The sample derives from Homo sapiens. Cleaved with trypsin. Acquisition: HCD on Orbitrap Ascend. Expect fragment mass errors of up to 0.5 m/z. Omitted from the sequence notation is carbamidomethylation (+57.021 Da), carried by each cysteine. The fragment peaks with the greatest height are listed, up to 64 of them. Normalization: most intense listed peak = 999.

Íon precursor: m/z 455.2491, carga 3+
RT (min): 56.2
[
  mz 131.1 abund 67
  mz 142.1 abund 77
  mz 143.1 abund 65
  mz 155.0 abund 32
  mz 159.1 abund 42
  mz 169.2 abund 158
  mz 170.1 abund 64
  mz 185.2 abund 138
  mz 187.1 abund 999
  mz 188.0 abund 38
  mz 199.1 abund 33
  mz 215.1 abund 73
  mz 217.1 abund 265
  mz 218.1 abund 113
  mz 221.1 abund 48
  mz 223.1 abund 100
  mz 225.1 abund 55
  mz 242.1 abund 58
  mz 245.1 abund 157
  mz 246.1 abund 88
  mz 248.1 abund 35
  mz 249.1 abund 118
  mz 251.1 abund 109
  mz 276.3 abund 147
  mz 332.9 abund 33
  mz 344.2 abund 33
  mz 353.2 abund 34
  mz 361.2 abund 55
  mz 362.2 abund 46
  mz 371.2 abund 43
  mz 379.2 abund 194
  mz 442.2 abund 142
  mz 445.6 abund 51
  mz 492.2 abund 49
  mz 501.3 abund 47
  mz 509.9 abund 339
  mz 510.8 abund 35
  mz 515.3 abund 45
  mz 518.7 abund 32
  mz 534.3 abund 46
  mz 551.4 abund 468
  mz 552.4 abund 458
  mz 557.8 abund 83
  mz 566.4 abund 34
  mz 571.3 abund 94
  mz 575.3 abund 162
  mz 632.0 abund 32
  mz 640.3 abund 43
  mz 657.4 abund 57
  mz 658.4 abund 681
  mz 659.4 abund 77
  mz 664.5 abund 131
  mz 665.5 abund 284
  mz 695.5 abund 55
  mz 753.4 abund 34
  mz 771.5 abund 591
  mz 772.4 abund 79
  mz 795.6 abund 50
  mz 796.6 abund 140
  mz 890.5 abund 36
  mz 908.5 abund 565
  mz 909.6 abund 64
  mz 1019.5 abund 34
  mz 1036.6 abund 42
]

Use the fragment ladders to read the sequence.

The neutral mass calculated from the precursor m/z 455.2491 and charge 3+ is 1362.725 Da.

y series, read from the C-terminus, starting from water plus a proton (19.018):
y 185.2: +166.2 = a stretch of undetermined residues
y 371.2: +186.0 = W
y 442.2: +71.0 = A
y 571.3: +129.1 = E
y 658.4: +87.1 = S
y 771.5: +113.1 = L/I
y 908.5: +137.0 = H
y 1036.6: +128.1 = K/Q
Interval from the last y ion to the full peptide (MH+): 327.1 = a stretch of undetermined residues

From these steps alone: [327.1 Da](K/Q)HLSEAW[166.2 Da]. Read L as L or I.

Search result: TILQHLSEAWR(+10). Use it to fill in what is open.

Gap 327.1 -> TIL (327.216)
Gap 166.2 -> R(+10) (166.109)
The peptide's calculated mass is 1362.728 Da.

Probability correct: 0.99
Matched peaks: 185.2: y1, 371.2: y2, 442.2: y3, 571.3: y4, 658.4: y5, 771.5: y6, 908.5: y7, 1036.6: y8, 518.7: y8^2+, 632.0: y10^2+, 215.1: b2, 353.2: y2-18, 640.3: y5-18, 753.4: y6-18, 890.5: y7-18, 1019.5: y8-17, 509.9: y8-18^2+, 187.1: a2, 575.3: y9^2+ or b5-18, 159.1: immonium W, 659.4: y5 M+1, 772.4: y6 M+1, 909.6: y7 M+1